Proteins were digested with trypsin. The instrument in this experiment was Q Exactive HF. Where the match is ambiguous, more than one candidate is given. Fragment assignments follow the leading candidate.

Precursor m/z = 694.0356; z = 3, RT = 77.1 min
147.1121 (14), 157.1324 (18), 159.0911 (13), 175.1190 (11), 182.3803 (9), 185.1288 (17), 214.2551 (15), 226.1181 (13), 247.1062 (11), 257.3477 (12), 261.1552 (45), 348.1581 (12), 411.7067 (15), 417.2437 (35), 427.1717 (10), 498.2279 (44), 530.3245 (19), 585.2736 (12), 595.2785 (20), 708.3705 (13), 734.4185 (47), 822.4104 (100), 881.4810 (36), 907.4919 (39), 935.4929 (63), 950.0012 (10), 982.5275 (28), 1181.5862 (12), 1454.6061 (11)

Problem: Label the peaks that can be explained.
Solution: 147.1121 y1; 261.1552 y2; 411.7067 b8^2+; 417.2437 y4; 498.2279 b4; 530.3245 y5; 595.2785 b5; 708.3705 b6; 734.4185 y7; 822.4104 b8; 881.4810 y8; 907.4919 a9; 935.4929 b9; 982.5275 y9; 1181.5862 b11-H2O

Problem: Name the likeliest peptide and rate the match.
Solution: {"RPEDPIGGIYTFGFIGVNK": "99%"}

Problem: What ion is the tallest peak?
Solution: Ion b8 is the peak at m/z 822.4104: the first 8 residues (RPEDPIGG), charge 1+.

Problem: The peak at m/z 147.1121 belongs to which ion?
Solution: The annotation at m/z 147.1121 is y1, which stands for the last residue (K), charge 1+.

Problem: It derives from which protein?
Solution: Uncharacterized protein (ASPBRDRAFT_201675, A0A1L9U1N3), residues 216 to 234.

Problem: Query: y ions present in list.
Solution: y1, y2, y4, y5, y7, y8 and y9.